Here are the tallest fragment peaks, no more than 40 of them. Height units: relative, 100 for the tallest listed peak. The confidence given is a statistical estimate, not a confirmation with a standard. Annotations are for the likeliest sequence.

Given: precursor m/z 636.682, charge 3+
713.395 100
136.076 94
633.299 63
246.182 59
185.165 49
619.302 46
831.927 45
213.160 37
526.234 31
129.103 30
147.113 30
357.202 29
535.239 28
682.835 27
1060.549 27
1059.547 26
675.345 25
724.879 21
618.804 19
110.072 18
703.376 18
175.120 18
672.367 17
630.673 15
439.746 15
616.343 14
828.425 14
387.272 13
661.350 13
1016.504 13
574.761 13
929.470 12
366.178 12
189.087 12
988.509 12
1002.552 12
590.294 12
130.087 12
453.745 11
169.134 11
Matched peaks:
m/z 147.113: y1 +K
m/z 246.182: y2 +V
m/z 1002.552: y10
m/z 672.367: b6
m/z 453.745: b8 2+ +PH
m/z 590.294: b11 2+ +GTD
m/z 618.804: b12 2+ +G
m/z 675.345: b13 2+ +I
m/z 724.879: b14 2+ +V
m/z 831.927: b16 2+ +VD
m/z 129.103: y1-H2O
m/z 130.087: y1-NH3
m/z 189.087: a2
m/z 630.673: precursor-H2O 3+
m/z 110.072: imm. H
Likeliest peptide: DTSLRVPHGTDGIVVDVK - good
Mods: none | Share of listed intensity explained: 32% | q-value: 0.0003 | Observed mass: 1907.024 Da | Order taken from the database: D1-V6, P7-H8, G9-D11, V15-D16

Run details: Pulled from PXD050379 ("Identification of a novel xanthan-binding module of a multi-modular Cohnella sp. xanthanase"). The sample derives from Cohnella sp. Culture supernatants in LDS buffer, short NuPAGE run, in-gel trypsin digestion; nanoLC C18 110 min gradient on Q Exactive HF-X, positive DDA HCD; MaxQuant LFQ. Conditions of this sample: strain: 56 VKM B-36720; genome: JAZDQE000000000; material: culture supernatant (secretome); extract: in-gel tryptic digest. Protease: trypsin. The spectra were recorded with HCD fragmentation.